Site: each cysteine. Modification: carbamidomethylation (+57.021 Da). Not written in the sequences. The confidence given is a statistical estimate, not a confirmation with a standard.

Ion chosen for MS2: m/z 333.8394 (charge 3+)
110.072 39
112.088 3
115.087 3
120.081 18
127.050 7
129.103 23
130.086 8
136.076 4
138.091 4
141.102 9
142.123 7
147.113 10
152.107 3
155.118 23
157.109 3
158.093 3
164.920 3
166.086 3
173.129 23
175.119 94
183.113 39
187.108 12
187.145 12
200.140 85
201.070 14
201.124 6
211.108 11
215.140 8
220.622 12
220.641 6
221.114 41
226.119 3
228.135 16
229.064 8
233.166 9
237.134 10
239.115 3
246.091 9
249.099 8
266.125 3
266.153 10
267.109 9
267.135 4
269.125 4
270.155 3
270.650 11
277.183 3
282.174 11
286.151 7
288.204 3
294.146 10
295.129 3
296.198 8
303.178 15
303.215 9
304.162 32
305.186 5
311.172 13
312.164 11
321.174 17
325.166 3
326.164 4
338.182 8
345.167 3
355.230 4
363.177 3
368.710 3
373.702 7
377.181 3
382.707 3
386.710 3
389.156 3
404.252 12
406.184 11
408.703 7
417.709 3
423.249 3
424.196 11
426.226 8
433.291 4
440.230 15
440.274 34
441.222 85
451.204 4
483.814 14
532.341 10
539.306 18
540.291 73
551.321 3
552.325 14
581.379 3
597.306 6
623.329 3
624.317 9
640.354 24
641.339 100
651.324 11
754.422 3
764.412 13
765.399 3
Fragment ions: 175.119 -> y1 +R; 304.162 -> y2 +Q[Deamidated]; 441.222 -> y3 +H; 221.114 -> y3²⁺; 540.291 -> y4 +V; 270.650 -> y4²⁺; 641.339 -> y5 +T; 321.174 -> y5²⁺; 754.422 -> y6 +L; 246.091 -> b2 +MN; 157.109 -> y1-H2O; 158.093 -> y1-NH3; 286.151 -> y2-H2O; 424.196 -> y3-NH3; 623.329 -> y5-H2O; 624.317 -> y5-NH3; 312.164 -> y5-H2O²⁺; 368.710 -> y6-H2O²⁺; 426.226 -> y7-NH3²⁺; 229.064 -> b2-NH3; 173.129 -> internal TV-CO; 183.113 -> internal TV-H2O; 187.145 -> internal LT-CO; 200.140 -> internal NL-CO; 201.124 -> internal TV; 215.140 -> internal LT; 228.135 -> internal NL; 237.134 -> internal VH; 239.115 -> internal HQ[Deamidated]-CO; 267.109 -> internal HQ[Deamidated]; 338.182 -> internal TVH; 110.072 -> imm. H; 112.088 -> imm. R-NH3
Candidate: MNLTVHQ[Deamidated]R [confident]
Mods: deamidation on Q7
Mass error: -0.4 ppm
Intensity explained: 59%
Order taken from the database: M1-N2

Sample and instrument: The sample was taken from Homo sapiens. The protease here was trypsin. MS2 fragmentation method: HCD.